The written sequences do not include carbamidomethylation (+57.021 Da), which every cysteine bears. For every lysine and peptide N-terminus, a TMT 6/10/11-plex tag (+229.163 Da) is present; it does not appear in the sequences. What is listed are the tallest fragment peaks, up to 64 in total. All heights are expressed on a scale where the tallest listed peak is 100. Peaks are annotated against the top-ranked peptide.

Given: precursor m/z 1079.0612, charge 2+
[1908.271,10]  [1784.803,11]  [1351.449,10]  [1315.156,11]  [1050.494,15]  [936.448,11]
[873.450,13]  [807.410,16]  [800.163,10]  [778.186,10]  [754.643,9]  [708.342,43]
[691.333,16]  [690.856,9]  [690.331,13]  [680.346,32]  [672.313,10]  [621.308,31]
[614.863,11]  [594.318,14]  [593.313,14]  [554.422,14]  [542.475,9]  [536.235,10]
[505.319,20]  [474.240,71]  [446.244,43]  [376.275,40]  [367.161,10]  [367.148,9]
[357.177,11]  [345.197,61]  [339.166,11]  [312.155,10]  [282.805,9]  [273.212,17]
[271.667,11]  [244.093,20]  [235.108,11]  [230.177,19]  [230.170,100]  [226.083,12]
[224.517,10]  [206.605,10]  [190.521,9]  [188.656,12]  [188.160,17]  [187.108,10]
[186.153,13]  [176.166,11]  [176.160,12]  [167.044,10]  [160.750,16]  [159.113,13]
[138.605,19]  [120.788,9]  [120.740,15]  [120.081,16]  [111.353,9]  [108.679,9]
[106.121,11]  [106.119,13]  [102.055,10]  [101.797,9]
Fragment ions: tag ion 230.170 | b2 474.240 | b1 345.197 | a2 446.244 | b4 708.342 | y1 376.275 | a4 680.346 | b3 621.308 | y2 505.319 | b5 807.410 | immonium F 120.081 | b7 1050.494 | a3 593.313 | b4-H2O 690.331 | ENL internal 357.177 | b6 936.448 | ENL-H2O internal 339.166 | immonium E 102.055
Candidate: DEFSVENLQDFVEK (0.99)
Monoisotopic mass: 2156.1043 Da | Mass error: +1.6 ppm | Matched intensity: 51% | Cleavages seen: 9 of 13 | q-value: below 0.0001 | Residues whose order the peaks leave open: L8-V12

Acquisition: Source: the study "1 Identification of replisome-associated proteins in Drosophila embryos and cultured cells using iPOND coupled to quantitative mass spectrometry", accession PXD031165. Taxonomy: Drosophila melanogaster. iPOND (isolation of proteins on nascent DNA) coupled to TMT quantitative proteomics was used to identify replication fork-associated proteins in post-MZT Drosophila embryos and cultured S2 cells. EdU pulse-labelled samples were compared with thymidine chase controls across biological replicates multiplexed in one TMT experiment per system. Conditions of this sample: material: whole embryos; time: 3-5 h after egg laying (post-MZT); extract: iPOND streptavidin pull-down of EdU-labelled nascent chromatin; multiplexed conditions: EdU pulse and thymidine chase replicates. Cleaved with trypsin. Method used for fragmentation: HCD.